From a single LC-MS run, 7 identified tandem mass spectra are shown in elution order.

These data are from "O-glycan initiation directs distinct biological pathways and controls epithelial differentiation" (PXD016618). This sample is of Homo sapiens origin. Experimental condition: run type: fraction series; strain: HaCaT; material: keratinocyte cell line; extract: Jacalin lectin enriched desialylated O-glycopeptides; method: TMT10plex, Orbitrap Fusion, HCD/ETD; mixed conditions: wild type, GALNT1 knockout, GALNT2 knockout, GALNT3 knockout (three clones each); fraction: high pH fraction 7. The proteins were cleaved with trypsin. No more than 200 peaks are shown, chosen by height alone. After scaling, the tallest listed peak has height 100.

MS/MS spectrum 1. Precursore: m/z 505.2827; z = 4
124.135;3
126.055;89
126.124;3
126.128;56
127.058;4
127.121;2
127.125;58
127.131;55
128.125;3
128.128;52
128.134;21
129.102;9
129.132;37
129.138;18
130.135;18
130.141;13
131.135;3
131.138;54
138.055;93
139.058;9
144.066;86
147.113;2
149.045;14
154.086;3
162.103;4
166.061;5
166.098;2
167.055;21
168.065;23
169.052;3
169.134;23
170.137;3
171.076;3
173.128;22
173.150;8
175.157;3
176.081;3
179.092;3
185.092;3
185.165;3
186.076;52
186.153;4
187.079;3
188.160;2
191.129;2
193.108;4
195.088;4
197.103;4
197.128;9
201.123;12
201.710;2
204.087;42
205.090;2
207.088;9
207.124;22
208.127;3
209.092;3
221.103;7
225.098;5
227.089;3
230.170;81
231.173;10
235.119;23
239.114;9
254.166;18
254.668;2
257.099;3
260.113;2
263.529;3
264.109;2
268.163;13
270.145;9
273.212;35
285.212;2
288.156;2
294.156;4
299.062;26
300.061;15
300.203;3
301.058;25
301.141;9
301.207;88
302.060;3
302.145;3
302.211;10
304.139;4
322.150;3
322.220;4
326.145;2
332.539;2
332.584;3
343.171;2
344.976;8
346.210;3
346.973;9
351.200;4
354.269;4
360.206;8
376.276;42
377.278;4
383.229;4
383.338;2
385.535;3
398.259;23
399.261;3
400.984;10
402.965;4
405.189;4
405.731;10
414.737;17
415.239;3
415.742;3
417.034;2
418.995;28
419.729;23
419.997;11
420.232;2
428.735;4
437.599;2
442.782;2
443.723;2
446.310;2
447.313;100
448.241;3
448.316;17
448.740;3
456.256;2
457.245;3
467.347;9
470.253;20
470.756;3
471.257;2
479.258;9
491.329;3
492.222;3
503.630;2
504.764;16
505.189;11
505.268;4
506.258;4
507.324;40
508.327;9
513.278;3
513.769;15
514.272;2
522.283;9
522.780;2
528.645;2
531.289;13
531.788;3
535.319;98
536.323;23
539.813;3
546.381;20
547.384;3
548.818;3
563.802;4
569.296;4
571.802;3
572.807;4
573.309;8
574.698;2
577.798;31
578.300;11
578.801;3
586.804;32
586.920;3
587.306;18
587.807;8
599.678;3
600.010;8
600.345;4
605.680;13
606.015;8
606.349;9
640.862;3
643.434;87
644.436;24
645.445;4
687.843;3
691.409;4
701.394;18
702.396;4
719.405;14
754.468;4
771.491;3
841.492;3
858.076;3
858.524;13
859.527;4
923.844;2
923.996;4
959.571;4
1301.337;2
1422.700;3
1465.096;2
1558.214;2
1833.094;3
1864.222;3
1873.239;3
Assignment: [TMT6plex]-APHPSHTSQPVAK[TMT6plex] plus O-linked sugar of composition HexNAc1 (+203.079 Da), site not determined, probability 0.90
Annotated peaks: 126.124: reporter ion; 126.128: reporter ion; 127.121: reporter ion; 127.125: reporter ion; 127.131: reporter ion; 128.125: reporter ion; 128.128: reporter ion; 128.134: reporter ion; 129.132: reporter ion; 129.138: reporter ion; 130.135: reporter ion; 130.141: reporter ion; 131.135: reporter ion; 131.138: reporter ion; 138.055: HexNAc fragment; 139.058: HexNAc fragment isotope; 144.066: HexNAc fragment; 168.065: HexNAc-2H2O; 169.134: PV-CO internal; 170.137: PV-CO internal isotope; 185.092: PS internal; 186.076: HexNAc-H2O; 187.079: HexNAc-H2O isotope; 197.103: SH-CO internal; 197.128: PV internal; 204.087: HexNAc; 205.090: HexNAc isotope; 207.088: SH-H2O internal; 207.124: PH-CO internal; 208.127: PH-CO internal isotope; 221.103: HT-H2O internal; 225.098: SH internal; 230.170: whole tag; 231.173: whole tag isotope; 235.119: PH internal; 239.114: HT internal; 268.163: b3++; 273.212: a1; 301.207: b1; 302.211: b1 isotope; 304.139: HPS-H2O internal; 322.150: HPS internal; 322.220: y4++; 326.145: SHT internal; 351.200: b5-H2O++; 360.206: b5++; 376.276: y1; 377.278: y1 isotope; 398.259: b2; 399.261: b2 isotope; 419.729: b6-H2O++; 420.232: b6-H2O++ isotope; 428.735: b6++; 447.313: y2; 448.316: y2 isotope; 470.253: b7-H2O++; 470.756: b7-H2O++ isotope; 471.257: b7-H2O++ 2nd isotope; 479.258: b7++; 507.324: a3; 508.327: a3 isotope; 513.769: b8-H2O++; 514.272: b8-H2O++ isotope; 535.319: b3; 536.323: b3 isotope; 539.813: y8-H2O++; 546.381: y3; 547.384: y3 isotope; 548.818: y8++; 577.798: b9-H2O++; 578.300: b9-H2O++ isotope; 578.801: b9-H2O++ 2nd isotope; 586.804: b9++; 587.306: b9++ isotope; 587.807: b9++ 2nd isotope; 605.680: Y0+++; 606.015: Y0+++ isotope; 606.349: Y0+++ 2nd isotope; 640.862: y10++; 643.434: y4; 644.436: y4 isotope; 645.445: y4 2nd isotope; 691.409: a5; 701.394: b5-H2O; 702.396: b5-H2O isotope; 719.405: b5; 754.468: y5-NH3; 771.491: y5; 841.492: y6-NH3; 858.524: y6; 859.527: y6 isotope; 959.571: y7

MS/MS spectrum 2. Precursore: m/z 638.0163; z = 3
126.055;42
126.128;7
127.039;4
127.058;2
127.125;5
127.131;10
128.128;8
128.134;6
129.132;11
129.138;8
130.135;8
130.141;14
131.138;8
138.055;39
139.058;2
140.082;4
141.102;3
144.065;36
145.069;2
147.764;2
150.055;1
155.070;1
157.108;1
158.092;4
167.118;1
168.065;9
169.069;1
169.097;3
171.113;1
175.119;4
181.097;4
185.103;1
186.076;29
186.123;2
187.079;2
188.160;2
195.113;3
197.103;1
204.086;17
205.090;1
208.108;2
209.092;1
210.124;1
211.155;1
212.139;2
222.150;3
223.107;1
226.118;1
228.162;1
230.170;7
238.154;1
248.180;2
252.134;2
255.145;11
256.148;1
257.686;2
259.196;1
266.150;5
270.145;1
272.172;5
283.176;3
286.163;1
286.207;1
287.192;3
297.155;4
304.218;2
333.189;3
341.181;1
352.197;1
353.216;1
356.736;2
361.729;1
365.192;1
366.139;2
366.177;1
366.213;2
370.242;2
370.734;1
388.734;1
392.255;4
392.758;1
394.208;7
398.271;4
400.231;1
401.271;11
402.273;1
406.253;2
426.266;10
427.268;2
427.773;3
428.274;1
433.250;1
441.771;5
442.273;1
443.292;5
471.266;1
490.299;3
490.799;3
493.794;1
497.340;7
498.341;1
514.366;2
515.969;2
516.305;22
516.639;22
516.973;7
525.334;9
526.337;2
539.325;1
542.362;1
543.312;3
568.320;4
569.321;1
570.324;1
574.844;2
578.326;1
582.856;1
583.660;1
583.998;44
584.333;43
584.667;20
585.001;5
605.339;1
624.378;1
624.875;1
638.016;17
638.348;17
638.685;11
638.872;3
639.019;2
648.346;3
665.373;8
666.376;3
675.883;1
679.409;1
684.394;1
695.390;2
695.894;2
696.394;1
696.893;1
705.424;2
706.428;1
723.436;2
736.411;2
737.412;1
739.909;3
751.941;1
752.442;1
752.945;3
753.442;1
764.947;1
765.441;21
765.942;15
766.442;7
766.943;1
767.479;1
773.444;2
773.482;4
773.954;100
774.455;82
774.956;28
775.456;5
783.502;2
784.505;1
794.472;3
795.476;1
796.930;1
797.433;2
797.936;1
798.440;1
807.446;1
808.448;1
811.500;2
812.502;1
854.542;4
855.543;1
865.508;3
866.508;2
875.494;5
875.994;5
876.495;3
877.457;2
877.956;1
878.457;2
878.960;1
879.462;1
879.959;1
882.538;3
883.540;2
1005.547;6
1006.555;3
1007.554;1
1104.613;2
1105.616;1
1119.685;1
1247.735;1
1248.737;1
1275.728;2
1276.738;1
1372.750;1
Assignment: [TMT6plex]-GRVPT[Glycan:O-HexNAc1Hex1]AAPPAQPR, probability 0.90
Mods: a TMT 6/10/11-plex tag on the N-terminus and O-linked sugar of composition HexNAc1Hex1 on T5 | Precursor mass error: +0.3 ppm | Bonds covered: 9 of 12 | Source protein: Alpha-1,3-mannosyl-glycoprotein 2-beta-N-acetylglucosaminyltransferase (MGAT1, P26572) | Residues: 84-96
Annotated peaks: 126.128: reporter ion; 127.125: reporter ion; 127.131: reporter ion; 128.128: reporter ion; 128.134: reporter ion; 129.132: reporter ion; 129.138: reporter ion; 130.135: reporter ion; 130.141: reporter ion; 131.138: reporter ion; 138.055: HexNAc fragment; 139.058: HexNAc fragment isotope; 141.102: AP-CO internal; 144.065: HexNAc fragment; 145.069: HexNAc fragment isotope; 157.108: y1-H2O; 158.092: y1-NH3; 167.118: PP-CO internal; 168.065: HexNAc-2H2O; 169.069: HexNAc-2H2O isotope; 169.097: AP internal; 175.119: y1; 186.076: HexNAc-H2O; 187.079: HexNAc-H2O isotope; 195.113: PP internal; 204.086: HexNAc; 205.090: HexNAc isotope; 222.150: b2++; 226.118: QP internal; 230.170: whole tag; 252.134: PTA-H2O internal; 255.145: y2-NH3; 256.148: y2-NH3 isotope; 266.150: APP internal; 270.145: PTA internal; 272.172: y2; 287.192: b1; 297.155: PAQ internal; 333.189: y6++; 341.181: PTAA internal; 366.139: HexHexNAc; 394.208: PPAQ internal; 406.253: b6++; 426.266: b2-NH3; 427.268: b2-NH3 isotope; 428.274: b2-NH3 2nd isotope; 441.771: b7++; 442.273: b7++ isotope; 443.292: b2; 490.299: b8++; 490.799: b8++ isotope; 514.366: a3; 516.305: Y0+++; 516.639: Y0+++ isotope; 516.973: Y0+++ 2nd isotope; 525.334: b3-NH3; 526.337: b3-NH3 isotope; 542.362: b3; 568.320: y5; 569.321: y5 isotope; 583.998: Y1+++; 584.333: Y1+++ isotope; 584.667: Y1+++ 2nd isotope; 585.001: Y1+++ 3rd isotope; 638.016: precursor+++; 638.348: precursor+++ isotope; 638.685: precursor+++ 2nd isotope; 639.019: precursor+++ 3rd isotope; 648.346: y6-NH3; 665.373: y6; 666.376: y6 isotope; 723.436: b5-NH3; 736.411: y7; 737.412: y7 isotope; 773.954: Y0++; 774.455: Y0++ isotope; 774.956: Y0++ 2nd isotope; 775.456: Y0++ 3rd isotope; 783.502: a6; 784.505: a6 isotope; 794.472: b6-NH3; 795.476: b6-NH3 isotope; 807.446: y8; 808.448: y8 isotope; 811.500: b6; 812.502: b6 isotope; 854.542: a7; 855.543: a7 isotope; 865.508: b7-NH3; 866.508: b7-NH3 isotope; 875.494: Y1++; 875.994: Y1++ isotope; 876.495: Y1++ 2nd isotope; 882.538: b7; 883.540: b7 isotope; 1005.547: y10; 1006.555: y10 isotope; 1007.554: y10 2nd isotope; 1104.613: y11; 1105.616: y11 isotope; 1247.735: a11; 1248.737: a11 isotope; 1275.728: b11; 1276.738: b11 isotope

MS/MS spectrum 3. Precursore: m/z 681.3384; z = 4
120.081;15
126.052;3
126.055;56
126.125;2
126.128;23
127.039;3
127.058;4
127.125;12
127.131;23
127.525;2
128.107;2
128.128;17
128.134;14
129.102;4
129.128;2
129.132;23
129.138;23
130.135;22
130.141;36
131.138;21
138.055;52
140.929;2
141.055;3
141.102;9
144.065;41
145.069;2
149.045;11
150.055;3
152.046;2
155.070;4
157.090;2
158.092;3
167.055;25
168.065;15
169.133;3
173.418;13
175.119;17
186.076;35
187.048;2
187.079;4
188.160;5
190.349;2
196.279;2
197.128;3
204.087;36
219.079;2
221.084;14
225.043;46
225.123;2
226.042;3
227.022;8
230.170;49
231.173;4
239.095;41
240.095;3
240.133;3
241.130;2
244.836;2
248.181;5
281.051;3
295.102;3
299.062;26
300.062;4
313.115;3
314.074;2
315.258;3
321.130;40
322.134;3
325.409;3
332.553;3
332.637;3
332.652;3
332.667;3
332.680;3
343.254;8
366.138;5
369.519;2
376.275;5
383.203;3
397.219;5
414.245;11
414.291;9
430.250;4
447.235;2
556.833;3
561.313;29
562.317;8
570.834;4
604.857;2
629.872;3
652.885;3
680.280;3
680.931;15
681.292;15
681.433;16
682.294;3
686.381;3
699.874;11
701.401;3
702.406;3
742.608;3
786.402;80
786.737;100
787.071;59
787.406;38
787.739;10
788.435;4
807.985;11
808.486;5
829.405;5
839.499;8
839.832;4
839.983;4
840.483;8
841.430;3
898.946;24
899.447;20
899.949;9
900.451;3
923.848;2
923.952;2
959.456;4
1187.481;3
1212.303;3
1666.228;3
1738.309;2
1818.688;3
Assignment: [TMT6plex]-LAGTESPVREEPGEDFPAAR with O-linked sugar of composition HexNAc1Hex1 (+365.132 Da) (unlocalised), probability 0.90
Annotated peaks: 120.081: imm(F); 126.125: reporter ion; 126.128: reporter ion; 127.125: reporter ion; 127.131: reporter ion; 128.128: reporter ion; 128.134: reporter ion; 129.128: reporter ion; 129.132: reporter ion; 129.138: reporter ion; 130.135: reporter ion; 130.141: reporter ion; 131.138: reporter ion; 138.055: HexNAc fragment; 144.065: HexNAc fragment; 145.069: HexNAc fragment isotope; 158.092: y1-NH3; 168.065: HexNAc-2H2O; 169.133: PV-CO internal; 175.119: y1; 186.076: HexNAc-H2O; 187.079: HexNAc-H2O isotope; 197.128: PV internal; 204.087: HexNAc; 230.170: whole tag; 231.173: whole tag isotope; 240.133: PAA internal; 315.258: a1; 343.254: b1; 366.138: HexHexNAc; 397.219: y4-NH3; 414.245: y4; 414.291: b2; 561.313: y5; 562.317: y5 isotope; 570.834: b9++; 699.874: b11++; 701.401: b5; 702.406: b5 isotope; 786.402: Y0+++; 786.737: Y0+++ isotope; 787.071: Y0+++ 2nd isotope; 787.406: Y0+++ 3rd isotope; 788.435: b6; 841.430: b14++; 898.946: b15++; 899.447: b15++ isotope; 899.949: b15++ 2nd isotope; 900.451: b15++ 3rd isotope; 959.456: y9

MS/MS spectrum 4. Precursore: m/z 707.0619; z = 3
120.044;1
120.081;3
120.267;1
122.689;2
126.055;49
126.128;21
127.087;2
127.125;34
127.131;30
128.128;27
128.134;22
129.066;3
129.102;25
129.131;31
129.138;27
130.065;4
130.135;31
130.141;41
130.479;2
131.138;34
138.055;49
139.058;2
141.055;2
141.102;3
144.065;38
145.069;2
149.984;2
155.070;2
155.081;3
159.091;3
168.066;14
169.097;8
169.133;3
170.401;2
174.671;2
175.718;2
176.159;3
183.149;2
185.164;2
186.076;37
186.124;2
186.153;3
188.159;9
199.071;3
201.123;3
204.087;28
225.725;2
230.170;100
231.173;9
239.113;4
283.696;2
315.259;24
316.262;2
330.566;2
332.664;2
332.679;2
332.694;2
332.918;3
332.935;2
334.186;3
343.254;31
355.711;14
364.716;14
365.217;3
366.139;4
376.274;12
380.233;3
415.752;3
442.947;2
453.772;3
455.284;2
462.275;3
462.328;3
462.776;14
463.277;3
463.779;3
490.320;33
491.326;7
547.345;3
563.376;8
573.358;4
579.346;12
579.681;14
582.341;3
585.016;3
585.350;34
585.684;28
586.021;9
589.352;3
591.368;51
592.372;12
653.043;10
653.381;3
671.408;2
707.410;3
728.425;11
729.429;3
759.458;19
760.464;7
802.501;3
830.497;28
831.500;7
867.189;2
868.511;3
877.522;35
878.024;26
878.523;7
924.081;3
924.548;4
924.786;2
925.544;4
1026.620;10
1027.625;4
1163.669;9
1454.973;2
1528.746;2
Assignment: [TMT6plex]-IFTPAAPVHTNK[TMT6plex] + O-linked sugar of composition HexNAc1Hex1 (+365.132 Da) (site open), probability 0.90
Annotated peaks: 120.081: imm(F); 126.128: reporter ion; 127.125: reporter ion; 127.131: reporter ion; 128.128: reporter ion; 128.134: reporter ion; 129.131: reporter ion; 129.138: reporter ion; 130.135: reporter ion; 130.141: reporter ion; 131.138: reporter ion; 138.055: HexNAc fragment; 139.058: HexNAc fragment isotope; 141.102: PA-CO internal; 144.065: HexNAc fragment; 145.069: HexNAc fragment isotope; 168.066: HexNAc-2H2O; 169.097: PA internal; 186.076: HexNAc-H2O; 204.087: HexNAc; 230.170: whole tag; 231.173: whole tag isotope; 239.113: HT internal; 315.259: a1; 316.262: a1 isotope; 334.186: PVH internal; 343.254: b1; 355.711: y4-H2O++; 364.716: y4++; 365.217: y4++ isotope; 366.139: HexHexNAc; 376.274: y1; 453.772: y6-H2O++; 462.328: a2; 462.776: y6++; 463.277: y6++ isotope; 463.779: y6++ 2nd isotope; 490.320: b2; 491.326: b2 isotope; 563.376: a3; 573.358: b3-H2O; 582.341: b9++; 585.350: Y0+++; 585.684: Y0+++ isotope; 586.021: Y0+++ 2nd isotope; 591.368: b3; 592.372: b3 isotope; 653.043: Y1+++; 653.381: Y1+++ isotope; 728.425: y4; 729.429: y4 isotope; 759.458: b5; 760.464: b5 isotope; 802.501: a6; 830.497: b6; 831.500: b6 isotope; 877.522: Y0++; 878.024: Y0++ isotope; 878.523: Y0++ 2nd isotope; 924.548: y6; 925.544: y6 isotope; 1026.620: b8; 1027.625: b8 isotope; 1163.669: b9

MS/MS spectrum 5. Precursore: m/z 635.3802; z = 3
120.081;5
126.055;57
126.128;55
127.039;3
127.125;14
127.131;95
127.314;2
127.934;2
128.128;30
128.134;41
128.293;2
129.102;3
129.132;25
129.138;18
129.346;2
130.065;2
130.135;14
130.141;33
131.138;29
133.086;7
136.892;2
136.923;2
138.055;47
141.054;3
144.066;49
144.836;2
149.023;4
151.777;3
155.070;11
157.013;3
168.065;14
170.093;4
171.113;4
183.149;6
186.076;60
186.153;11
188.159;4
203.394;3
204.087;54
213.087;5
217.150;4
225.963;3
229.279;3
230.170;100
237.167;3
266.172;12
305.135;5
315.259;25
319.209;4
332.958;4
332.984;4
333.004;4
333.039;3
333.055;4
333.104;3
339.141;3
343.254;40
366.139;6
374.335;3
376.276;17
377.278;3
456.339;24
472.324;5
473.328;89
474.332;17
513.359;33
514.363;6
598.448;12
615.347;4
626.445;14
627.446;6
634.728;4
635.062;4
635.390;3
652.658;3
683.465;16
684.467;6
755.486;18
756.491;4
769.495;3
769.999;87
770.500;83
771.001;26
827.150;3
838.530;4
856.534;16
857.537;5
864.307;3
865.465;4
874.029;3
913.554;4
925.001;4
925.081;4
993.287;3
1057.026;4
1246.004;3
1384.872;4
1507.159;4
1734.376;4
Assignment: [TMT6plex]-LLGIET[Glycan:O-HexNAc1Hex1]PLPK[TMT6plex], probability 0.90
Mods: a TMT 6/10/11-plex tag on the N-terminus, O-linked sugar of composition HexNAc1Hex1 on T6 and a TMT 6/10/11-plex tag on K10 | Precursor mass error: +0.9 ppm | Bonds covered: 8 of 9 | Source protein: Intercellular adhesion molecule 1 (ICAM1, P05362) | Residues: 57-66
Annotated peaks: 126.128: reporter ion; 127.125: reporter ion; 127.131: reporter ion; 128.128: reporter ion; 128.134: reporter ion; 129.132: reporter ion; 129.138: reporter ion; 130.135: reporter ion; 130.141: reporter ion; 131.138: reporter ion; 138.055: HexNAc fragment; 144.066: HexNAc fragment; 168.065: HexNAc-2H2O; 171.113: LG internal; 186.076: HexNAc-H2O; 204.087: HexNAc; 230.170: whole tag; 237.167: y2++; 315.259: a1; 343.254: b1; 366.139: HexHexNAc; 376.276: y1; 377.278: y1 isotope; 456.339: b2; 473.328: y2; 474.332: y2 isotope; 513.359: b3; 514.363: b3 isotope; 598.448: a4; 626.445: b4; 627.446: b4 isotope; 683.465: y4; 684.467: y4 isotope; 755.486: b5; 756.491: b5 isotope; 769.999: Y0++; 770.500: Y0++ isotope; 771.001: Y0++ 2nd isotope; 838.530: b6-H2O; 856.534: b6; 857.537: b6 isotope; 913.554: y6

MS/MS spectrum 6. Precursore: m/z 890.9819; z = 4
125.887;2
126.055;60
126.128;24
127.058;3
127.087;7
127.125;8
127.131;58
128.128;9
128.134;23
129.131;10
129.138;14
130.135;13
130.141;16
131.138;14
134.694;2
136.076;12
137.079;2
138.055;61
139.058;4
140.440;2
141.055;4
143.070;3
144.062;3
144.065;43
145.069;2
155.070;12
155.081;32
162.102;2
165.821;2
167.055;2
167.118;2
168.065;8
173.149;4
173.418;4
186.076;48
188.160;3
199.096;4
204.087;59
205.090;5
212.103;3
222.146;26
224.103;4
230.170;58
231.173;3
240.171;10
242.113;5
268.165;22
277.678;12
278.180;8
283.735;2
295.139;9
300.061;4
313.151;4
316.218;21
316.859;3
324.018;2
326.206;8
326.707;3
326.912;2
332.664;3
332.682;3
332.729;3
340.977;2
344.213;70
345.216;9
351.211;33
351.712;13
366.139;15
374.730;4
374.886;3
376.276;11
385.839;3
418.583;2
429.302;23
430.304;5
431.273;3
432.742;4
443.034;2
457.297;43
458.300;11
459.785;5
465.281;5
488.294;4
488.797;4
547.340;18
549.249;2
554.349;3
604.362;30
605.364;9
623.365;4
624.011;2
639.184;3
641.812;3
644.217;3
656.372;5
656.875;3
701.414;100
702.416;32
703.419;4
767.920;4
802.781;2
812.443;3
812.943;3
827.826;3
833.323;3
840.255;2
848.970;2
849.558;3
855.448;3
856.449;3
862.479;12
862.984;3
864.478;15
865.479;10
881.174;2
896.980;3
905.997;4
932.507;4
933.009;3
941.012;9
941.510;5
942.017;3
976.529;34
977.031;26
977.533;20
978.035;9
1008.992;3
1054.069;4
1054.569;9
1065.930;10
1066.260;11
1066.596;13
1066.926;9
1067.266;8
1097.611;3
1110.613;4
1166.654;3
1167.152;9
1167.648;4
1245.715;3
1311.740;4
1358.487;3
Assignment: [TMT6plex]-NLPPPLGGAAGHPGSAVSAAPGILYPGGNK[TMT6plex] plus O-linked sugar of composition HexNAc1Hex1 (+365.132 Da), site not determined, probability 0.90
Annotated peaks: 126.128: reporter ion; 127.087: PG-CO internal; 127.125: reporter ion; 127.131: reporter ion; 128.128: reporter ion; 128.134: reporter ion; 129.131: reporter ion; 129.138: reporter ion; 130.135: reporter ion; 130.141: reporter ion; 131.138: reporter ion; 136.076: imm(Y); 137.079: imm(Y) isotope; 138.055: HexNAc fragment; 139.058: HexNAc fragment isotope; 144.065: HexNAc fragment; 145.069: HexNAc fragment isotope; 155.081: PG internal; 168.065: HexNAc-2H2O; 186.076: HexNAc-H2O; 204.087: HexNAc; 205.090: HexNAc isotope; 212.103: PGG internal; 224.103: PGS-H2O internal; 230.170: whole tag; 231.173: whole tag isotope; 242.113: PGS internal; 268.165: PLG internal; 313.151: PGSA internal; 316.218: a1; 344.213: b1; 345.216: b1 isotope; 351.211: y5++; 351.712: y5++ isotope; 366.139: HexHexNAc; 376.276: y1; 429.302: a2; 430.304: a2 isotope; 432.742: y6++; 457.297: b2; 458.300: b2 isotope; 547.340: y3; 554.349: b3; 604.362: y4; 605.364: y4 isotope; 656.372: b12++; 656.875: b12++ isotope; 701.414: y5; 702.416: y5 isotope; 703.419: y5 2nd isotope; 767.920: b15-H2O++; 812.443: b16++; 812.943: b16++ isotope; 864.478: y6; 865.479: y6 isotope; 896.980: b18-NH3++; 932.507: b19-NH3++; 933.009: b19-NH3++ isotope; 941.012: b19++; 941.510: b19++ isotope; 942.017: b19++ 2nd isotope; 976.529: b20++; 977.031: b20++ isotope; 977.533: b20++ 2nd isotope; 978.035: b20++ 3rd isotope; 1065.930: Y0+++; 1066.260: Y0+++ isotope; 1066.596: Y0+++ 2nd isotope; 1066.926: Y0+++ 3rd isotope; 1166.654: b24++; 1311.740: b12

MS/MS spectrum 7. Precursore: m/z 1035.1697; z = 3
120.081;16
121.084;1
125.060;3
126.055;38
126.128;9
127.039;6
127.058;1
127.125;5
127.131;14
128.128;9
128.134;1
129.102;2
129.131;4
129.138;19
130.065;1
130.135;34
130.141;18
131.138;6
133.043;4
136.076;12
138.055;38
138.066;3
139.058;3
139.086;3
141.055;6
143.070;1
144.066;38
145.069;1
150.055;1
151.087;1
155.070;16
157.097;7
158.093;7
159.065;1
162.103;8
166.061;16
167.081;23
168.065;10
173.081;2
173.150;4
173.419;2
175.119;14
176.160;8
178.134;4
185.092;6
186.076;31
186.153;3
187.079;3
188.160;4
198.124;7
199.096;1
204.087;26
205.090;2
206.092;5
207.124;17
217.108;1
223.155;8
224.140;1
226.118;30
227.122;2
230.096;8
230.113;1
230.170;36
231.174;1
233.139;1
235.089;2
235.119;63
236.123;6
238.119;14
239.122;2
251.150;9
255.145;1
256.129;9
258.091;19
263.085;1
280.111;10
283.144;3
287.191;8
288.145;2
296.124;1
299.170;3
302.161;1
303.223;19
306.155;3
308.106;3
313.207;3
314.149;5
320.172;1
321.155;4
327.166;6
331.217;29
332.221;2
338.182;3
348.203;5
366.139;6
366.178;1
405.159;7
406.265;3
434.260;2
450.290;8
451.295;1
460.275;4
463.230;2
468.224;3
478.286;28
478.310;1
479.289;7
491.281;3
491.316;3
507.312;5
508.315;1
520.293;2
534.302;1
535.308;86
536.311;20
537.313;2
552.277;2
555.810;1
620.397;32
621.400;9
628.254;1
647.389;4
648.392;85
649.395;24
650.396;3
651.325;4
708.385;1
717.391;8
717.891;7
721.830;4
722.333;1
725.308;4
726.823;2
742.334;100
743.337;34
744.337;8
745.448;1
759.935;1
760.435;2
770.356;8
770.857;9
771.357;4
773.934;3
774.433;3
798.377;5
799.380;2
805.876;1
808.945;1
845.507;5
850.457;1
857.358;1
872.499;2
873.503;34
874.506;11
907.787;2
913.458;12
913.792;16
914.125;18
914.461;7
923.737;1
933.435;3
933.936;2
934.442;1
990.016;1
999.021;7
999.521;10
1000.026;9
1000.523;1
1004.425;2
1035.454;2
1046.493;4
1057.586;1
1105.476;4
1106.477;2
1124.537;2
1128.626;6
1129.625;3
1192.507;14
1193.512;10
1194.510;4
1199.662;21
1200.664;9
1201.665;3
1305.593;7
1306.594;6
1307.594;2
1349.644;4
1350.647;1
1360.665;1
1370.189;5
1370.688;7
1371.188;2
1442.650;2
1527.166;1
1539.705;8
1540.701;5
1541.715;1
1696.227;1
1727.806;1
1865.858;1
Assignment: [TMT6plex]-TFGIPQPSAAPHLSTFDPC[Carbamidomethyl]FYR, carrying O-linked sugar of composition HexNAc1Hex1 (+365.132 Da) at an undetermined site, probability 0.90
Annotated peaks: 120.081: imm(F); 121.084: imm(F) isotope; 126.128: reporter ion; 127.125: reporter ion; 127.131: reporter ion; 128.128: reporter ion; 128.134: reporter ion; 129.131: reporter ion; 129.138: reporter ion; 130.135: reporter ion; 130.141: reporter ion; 131.138: reporter ion; 133.043: imm(C(cam)); 136.076: imm(Y); 138.055: HexNAc fragment; 139.058: HexNAc fragment isotope; 144.066: HexNAc fragment; 145.069: HexNAc fragment isotope; 157.097: PS-CO internal; 158.093: y1-NH3; 167.081: PS-H2O internal; 168.065: HexNAc-2H2O; 175.119: y1; 185.092: PS internal; 186.076: HexNAc-H2O; 187.079: HexNAc-H2O isotope; 198.124: PQ-CO internal; 204.087: HexNAc; 205.090: HexNAc isotope; 207.124: PH-CO internal; 223.155: HL-CO internal; 226.118: PQ internal; 227.122: PQ internal isotope; 230.096: PC[Carbamidomethyl]-CO internal; 230.113: SAA internal; 230.170: whole tag; 231.174: whole tag isotope; 235.119: PH internal; 236.123: PH internal isotope; 238.119: PSA-H2O internal; 239.122: PSA-H2O internal isotope; 251.150: HL internal; 256.129: PSA internal; 258.091: PC[Carbamidomethyl] internal; 280.111: C[Carbamidomethyl]F-CO internal; 303.223: a1; 306.155: APH internal; 308.106: C[Carbamidomethyl]F internal; 320.172: y2-H2O; 321.155: y2-NH3; 327.166: PSAA internal; 331.217: b1; 332.221: b1 isotope; 338.182: y2; 348.203: PHL internal; 366.139: HexHexNAc; 405.159: PC[Carbamidomethyl]F internal; 450.290: a2; 451.295: a2 isotope; 460.275: b2-H2O; 468.224: y3-NH3; 478.286: b2; 479.289: b2 isotope; 507.312: a3; 508.315: a3 isotope; 535.308: b3; 536.311: b3 isotope; 537.313: b3 2nd isotope; 552.277: PQPSAA internal; 620.397: a4; 621.400: a4 isotope; 648.392: b4; 649.395: b4 isotope; 650.396: b4 2nd isotope; 717.391: b12++; 717.891: b12++ isotope; 721.830: y11++; 722.333: y11++ isotope; 725.308: y5-NH3; 742.334: y5; 743.337: y5 isotope; 744.337: y5 2nd isotope; 770.356: y12++; 770.857: y12++ isotope; 771.357: y12++ 2nd isotope; 773.934: b13++; 774.433: b13++ isotope; 845.507: a6; 873.503: b6; 874.506: b6 isotope; 913.458: Y0+++; 913.792: Y0+++ isotope; 914.125: Y0+++ 2nd isotope; 914.461: Y0+++ 3rd isotope; 933.435: y16++; 933.936: y16++ isotope; 934.442: y16++ 2nd isotope; 999.021: b17++; 999.521: b17++ isotope; 1000.026: b17++ 2nd isotope; 1000.523: b17++ 3rd isotope; 1004.425: y7; 1105.476: y8; 1106.477: y8 isotope; 1128.626: b9; 1129.625: b9 isotope; 1192.507: y9; 1193.512: y9 isotope; 1194.510: y9 2nd isotope; 1199.662: b10; 1200.664: b10 isotope; 1201.665: b10 2nd isotope; 1305.593: y10; 1306.594: y10 isotope; 1307.594: y10 2nd isotope; 1442.650: y11; 1539.705: y12; 1540.701: y12 isotope; 1541.715: y12 2nd isotope